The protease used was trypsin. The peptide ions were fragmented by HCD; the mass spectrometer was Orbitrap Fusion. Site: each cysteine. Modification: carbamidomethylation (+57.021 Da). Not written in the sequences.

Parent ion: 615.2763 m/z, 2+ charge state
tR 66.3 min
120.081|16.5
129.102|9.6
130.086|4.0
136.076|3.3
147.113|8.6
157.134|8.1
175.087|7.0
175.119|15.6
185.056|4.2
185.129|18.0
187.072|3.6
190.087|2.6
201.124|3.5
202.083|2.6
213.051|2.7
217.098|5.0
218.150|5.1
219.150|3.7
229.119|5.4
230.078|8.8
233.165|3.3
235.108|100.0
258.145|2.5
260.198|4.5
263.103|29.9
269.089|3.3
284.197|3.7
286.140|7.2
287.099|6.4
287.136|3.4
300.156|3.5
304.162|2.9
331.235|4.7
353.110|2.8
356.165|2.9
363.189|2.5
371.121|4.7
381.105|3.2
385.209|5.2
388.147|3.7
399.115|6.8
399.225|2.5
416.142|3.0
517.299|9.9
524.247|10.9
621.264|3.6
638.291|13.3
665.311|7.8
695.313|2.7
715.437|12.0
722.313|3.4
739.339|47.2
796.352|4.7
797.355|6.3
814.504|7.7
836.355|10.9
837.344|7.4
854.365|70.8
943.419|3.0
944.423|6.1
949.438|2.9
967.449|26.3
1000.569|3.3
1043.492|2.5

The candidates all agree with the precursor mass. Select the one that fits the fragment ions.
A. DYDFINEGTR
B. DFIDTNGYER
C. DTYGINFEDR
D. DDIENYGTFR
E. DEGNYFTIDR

Option B: DFIDTNGYER. Matched ions (b and y): 1 for A, 8 for B, 1 for C, 1 for D and 2 for E.

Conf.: 99%
Assignments: 120.081 [F immonium], 136.076 [Y immonium], 175.119 [y1], 201.124 [int. ID-CO], 229.119 [int. ID], 235.108 [a2], 263.103 [b2], 287.136 [y2-NH3], 304.162 [y2], 388.147 [int. DTNG], 524.247 [y4], 621.264 [y5-NH3], 638.291 [y5], 722.313 [y6-NH3], 739.339 [y6], 836.355 [y7-H2O], 837.344 [y7-NH3], 854.365 [y7], 949.438 [y8-H2O], 967.449 [y8]
Probable co-eluting peptide: DNGEVVVGEIAK/2 at m/z 615.32, with 147.113 [y1], 218.150 [y2], 230.078 [b2], 287.099 [b3], 331.235 [y3], 416.142 [b4], 517.299 [y5], 715.437 [y7], 814.504 [y8], 1000.569 [y10]